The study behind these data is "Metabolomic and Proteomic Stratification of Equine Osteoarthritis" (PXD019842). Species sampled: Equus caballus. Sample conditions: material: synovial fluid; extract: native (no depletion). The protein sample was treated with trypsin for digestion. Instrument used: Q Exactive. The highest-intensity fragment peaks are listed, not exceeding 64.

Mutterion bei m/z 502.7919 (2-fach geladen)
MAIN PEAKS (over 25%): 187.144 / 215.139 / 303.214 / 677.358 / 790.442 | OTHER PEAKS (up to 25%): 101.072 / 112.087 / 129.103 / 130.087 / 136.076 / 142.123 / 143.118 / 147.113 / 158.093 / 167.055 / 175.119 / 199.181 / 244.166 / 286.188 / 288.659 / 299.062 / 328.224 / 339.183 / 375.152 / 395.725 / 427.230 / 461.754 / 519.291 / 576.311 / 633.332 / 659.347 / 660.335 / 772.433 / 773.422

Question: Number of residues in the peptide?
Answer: 9 residues in total.

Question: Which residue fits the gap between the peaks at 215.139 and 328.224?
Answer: The separation is 113.085, consistent with leucine or isoleucine (L/I) at residue mass 113.084.

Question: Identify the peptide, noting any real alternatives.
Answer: LTISADTRK
Confidence: 0.95

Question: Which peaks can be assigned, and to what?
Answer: 112.087: immonium R-NH3, 129.103: y1-H2O, 130.087: y1-NH3, 147.113: y1, 187.144: a2, 215.139: b2, 286.188: y2-NH3, 303.214: y2, 328.224: b3, 339.183: y6 2+, 375.152: int. SADT, 395.725: y7 2+, 519.291: y4, 659.347: y6-H2O, 660.335: y6-NH3, 677.358: y6, 772.433: y7-H2O, 773.422: y7-NH3, 790.442: y7

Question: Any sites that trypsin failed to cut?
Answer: Missed cleavages: 1; C-terminal to R8.

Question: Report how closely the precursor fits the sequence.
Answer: The expected m/z is 502.7904, making the error +3.0 ppm.

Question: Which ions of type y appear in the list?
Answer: y1, y2, y4, y6 and y7.

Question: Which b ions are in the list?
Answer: b2 and b3.